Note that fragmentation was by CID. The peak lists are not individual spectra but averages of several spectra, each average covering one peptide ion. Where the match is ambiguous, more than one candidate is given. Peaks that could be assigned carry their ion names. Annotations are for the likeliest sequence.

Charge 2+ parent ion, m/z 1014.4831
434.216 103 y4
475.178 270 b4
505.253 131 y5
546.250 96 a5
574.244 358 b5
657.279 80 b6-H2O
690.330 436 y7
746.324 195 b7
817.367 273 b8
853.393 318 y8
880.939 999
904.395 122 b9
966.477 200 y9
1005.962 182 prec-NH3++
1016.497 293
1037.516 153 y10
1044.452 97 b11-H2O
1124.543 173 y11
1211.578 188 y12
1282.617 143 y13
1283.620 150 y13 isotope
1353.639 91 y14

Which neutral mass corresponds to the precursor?
2026.952 Da, where the mass equals 2 times (m/z − 1.00728).

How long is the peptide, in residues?
The peptide is 20 residues long.

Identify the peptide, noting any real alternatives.
MDVEVTAASSALYGQAETGK (prob. 99%)

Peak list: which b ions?
b4, b5, b7, b8 and b9.

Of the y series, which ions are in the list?
y4, y5, y7, y8, y9, y10, y11, y12, y13 and y14.

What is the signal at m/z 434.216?
m/z 434.216 = y4; the last 4 residues (ETGK), charge 1+.